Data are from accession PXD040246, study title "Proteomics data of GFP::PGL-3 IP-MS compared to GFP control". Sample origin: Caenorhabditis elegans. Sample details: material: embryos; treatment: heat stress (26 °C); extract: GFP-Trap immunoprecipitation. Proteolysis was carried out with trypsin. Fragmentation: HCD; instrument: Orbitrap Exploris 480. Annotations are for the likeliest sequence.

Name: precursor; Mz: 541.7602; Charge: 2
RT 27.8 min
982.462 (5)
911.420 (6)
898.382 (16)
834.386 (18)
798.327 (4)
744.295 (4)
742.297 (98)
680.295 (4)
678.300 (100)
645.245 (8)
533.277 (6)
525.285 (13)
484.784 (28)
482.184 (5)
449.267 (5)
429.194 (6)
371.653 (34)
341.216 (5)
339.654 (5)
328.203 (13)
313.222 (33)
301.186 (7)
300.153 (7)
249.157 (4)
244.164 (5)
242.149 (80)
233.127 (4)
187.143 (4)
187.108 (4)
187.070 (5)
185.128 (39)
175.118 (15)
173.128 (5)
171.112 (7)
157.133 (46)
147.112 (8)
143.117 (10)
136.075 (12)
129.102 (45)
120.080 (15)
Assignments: Imm-Y 136.075 | int. LG-CO 143.117 | a2 157.133 | int. LG 171.112 | y1 175.118 | b2 185.128 | b3 242.149 | a4 313.222 | y5-CH4SO++ 339.654 | b4 341.216 | y5++ 371.653 | y3 482.184 | y4 645.245 | y5-CH4SO 678.300 | y5 742.297 | y7-CH4SO 834.386 | y7 898.382
Interpretation: ALGVPYC[Carbamidomethyl]M[Oxidation]R
Match probability: 0.99
PTMs: carbamidomethylation on C7 and oxidation on M8
Formula: C46H75N13O13S2
Theoretical neutral mass: 1081.5049 Da
Precursor error: +0.9 ppm
Matched intensity: 72%
Protein: Chondroitin proteoglycan 4 domain-containing protein (CELE_F18A1.7, Q19536)
Location: 49-57
Species: Caenorhabditis elegans
Measured neutral mass: 1081.506 Da
Residues whose order the peaks leave open: A1-L2, C7-M8